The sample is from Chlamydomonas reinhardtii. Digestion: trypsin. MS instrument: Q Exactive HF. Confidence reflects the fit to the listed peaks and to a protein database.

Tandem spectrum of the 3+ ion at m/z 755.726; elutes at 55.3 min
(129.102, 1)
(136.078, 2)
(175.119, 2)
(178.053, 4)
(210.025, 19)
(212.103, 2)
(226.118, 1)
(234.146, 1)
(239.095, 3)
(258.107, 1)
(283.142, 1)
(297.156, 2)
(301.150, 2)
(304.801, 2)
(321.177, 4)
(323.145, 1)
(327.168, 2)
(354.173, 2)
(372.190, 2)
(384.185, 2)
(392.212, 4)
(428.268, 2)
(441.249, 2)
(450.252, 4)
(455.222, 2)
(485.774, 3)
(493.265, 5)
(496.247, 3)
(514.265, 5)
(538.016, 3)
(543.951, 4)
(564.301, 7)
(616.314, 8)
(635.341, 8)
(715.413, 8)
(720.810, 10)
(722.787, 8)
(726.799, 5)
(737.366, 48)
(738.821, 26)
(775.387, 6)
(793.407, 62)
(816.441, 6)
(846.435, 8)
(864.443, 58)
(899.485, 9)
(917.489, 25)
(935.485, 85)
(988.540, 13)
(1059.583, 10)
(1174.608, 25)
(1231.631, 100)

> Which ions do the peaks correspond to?
234.146 y2 +SK
321.177 y3 +S
392.212 y4 +A
493.265 y5 +T
564.301 y6 +A
635.341 y7 +A
793.407 y9 +GT
864.443 y10 +A
935.485 y11 +A
715.413 b7
988.540 b10 +TTA
1059.583 b11 +A
1174.608 b12 +D
1231.631 b13 +G
616.314 b13(2+)
129.102 y1-H2O
775.387 y9-H2O
846.435 y10-H2O
441.249 b4-NH3
899.485 b9-H2O
450.252 b9-H2O(2+)
485.774 b10-H2O(2+)
258.107 int(AAD)
301.150 int(AAGT)

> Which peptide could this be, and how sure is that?
VTTRSGITTAADGVAAGTAATASSK (confident, 99%)

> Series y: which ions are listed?
y2, y3, y4, y5, y6, y7, y9, y10 and y11.

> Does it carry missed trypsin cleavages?
1: after R4.

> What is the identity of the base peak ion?
The peak at m/z 1231.631 is assigned to b13, which represents the first 13 residues (VTTRSGITTAADG), charge 1+.

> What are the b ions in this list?
b7, b10, b11, b12 and b13.